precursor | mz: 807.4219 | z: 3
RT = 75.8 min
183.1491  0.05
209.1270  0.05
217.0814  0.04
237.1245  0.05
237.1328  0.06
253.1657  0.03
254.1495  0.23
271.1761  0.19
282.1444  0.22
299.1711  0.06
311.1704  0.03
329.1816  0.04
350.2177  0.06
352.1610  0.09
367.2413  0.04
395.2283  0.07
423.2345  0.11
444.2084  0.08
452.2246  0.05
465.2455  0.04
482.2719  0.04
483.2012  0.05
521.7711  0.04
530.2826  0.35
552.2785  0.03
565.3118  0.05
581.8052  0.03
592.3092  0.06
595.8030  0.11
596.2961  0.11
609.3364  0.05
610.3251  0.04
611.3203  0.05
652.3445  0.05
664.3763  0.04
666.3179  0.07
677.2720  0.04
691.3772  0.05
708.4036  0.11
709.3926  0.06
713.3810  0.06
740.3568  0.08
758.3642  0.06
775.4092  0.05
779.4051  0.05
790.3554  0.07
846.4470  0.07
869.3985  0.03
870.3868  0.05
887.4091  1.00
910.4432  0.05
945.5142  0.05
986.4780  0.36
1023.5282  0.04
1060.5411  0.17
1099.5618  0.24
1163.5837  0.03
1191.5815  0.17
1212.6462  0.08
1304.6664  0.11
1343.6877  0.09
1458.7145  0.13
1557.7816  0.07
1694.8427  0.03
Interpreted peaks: 887.4091 -> y7 | 986.4780 -> y8 | 530.2826 -> b9-H2O++ | 1099.5618 -> y9 | 282.1444 -> b2-NH3 | 271.1761 -> a2 | 1060.5411 -> b9-NH3 | 1191.5815 -> b10-NH3 | 1458.7145 -> y12 | 1304.6664 -> b11-NH3 | 596.2961 -> b10-NH3++ | 708.4036 -> b6-H2O | 423.2345 -> b7-H2O++ | 595.8030 -> b10-H2O++ | 352.1610 -> internal HVD | 1343.6877 -> y11 | 444.2084 -> y7++ | 1212.6462 -> y10 | 740.3568 -> internal PLRDEE | 1557.7816 -> y13 | 846.4470 -> b7-NH3 | 395.2283 -> b3-NH3 | 790.3554 -> y6 | 709.3926 -> b6-NH3 | 237.1328 -> internal VH | 299.1711 -> b2 | 945.5142 -> b8-NH3 | 870.3868 -> y7-NH3 | 452.2246 -> internal NTVH | 609.3364 -> b5-H2O | 652.3445 -> b11-H2O++ | 483.2012 -> internal HVDM | 677.2720 -> y5 | 610.3251 -> b5-NH3 | 482.2719 -> internal PLRD | 329.1816 -> internal INT | 1694.8427 -> y14 | 869.3985 -> y7-H2O | 311.1704 -> internal INT-H2O
Hits:
  [Carbamidomethyl]-QLINTVHVDMLIVPLRDEEE (very weak, 30%)

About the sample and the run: The sample was taken from Escherichia coli. Digestion enzyme: trypsin. Tandem mass spectra were obtained on Q Exactive by means of HCD fragmentation.